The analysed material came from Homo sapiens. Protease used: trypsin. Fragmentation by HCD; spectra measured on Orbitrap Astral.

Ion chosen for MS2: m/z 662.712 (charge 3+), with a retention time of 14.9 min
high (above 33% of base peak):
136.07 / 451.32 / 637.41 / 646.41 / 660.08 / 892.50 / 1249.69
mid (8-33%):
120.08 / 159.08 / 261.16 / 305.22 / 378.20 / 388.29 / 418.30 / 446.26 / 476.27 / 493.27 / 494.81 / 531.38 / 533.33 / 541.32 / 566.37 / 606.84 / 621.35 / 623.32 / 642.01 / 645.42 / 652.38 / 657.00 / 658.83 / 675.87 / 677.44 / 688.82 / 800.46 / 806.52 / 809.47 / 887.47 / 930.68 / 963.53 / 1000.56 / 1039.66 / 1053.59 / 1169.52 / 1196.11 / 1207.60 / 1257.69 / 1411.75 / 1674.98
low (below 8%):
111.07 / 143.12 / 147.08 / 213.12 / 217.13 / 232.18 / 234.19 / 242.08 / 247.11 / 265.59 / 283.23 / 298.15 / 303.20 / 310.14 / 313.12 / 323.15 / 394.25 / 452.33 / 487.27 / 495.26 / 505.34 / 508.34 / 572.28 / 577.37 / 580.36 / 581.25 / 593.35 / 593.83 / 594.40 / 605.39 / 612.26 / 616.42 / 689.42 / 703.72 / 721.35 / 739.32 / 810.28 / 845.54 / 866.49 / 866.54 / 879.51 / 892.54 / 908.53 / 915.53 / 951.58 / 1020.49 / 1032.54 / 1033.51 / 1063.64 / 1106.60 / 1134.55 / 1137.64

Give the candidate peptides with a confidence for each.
{"(tmtpro)-DLIYTLYYWK(tmtpro)": "99%"}

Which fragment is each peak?
451.32 -> y1 +K(tmtpro), 637.41 -> y2 +W, 800.46 -> y3 +Y, 963.53 -> y4 +Y, 533.33 -> b2 +(tmtpro)-DL, 646.41 -> b3 +I, 809.47 -> b4 +Y, 892.50 -> b5-H2O, 505.34 -> a2, 378.20 -> internal IYT, 136.07 -> Imm-Y, 305.22 -> intact tag

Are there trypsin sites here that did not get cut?
No missed sites.

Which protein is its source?
Tissue factor (F3, P13726), residues 182 to 191.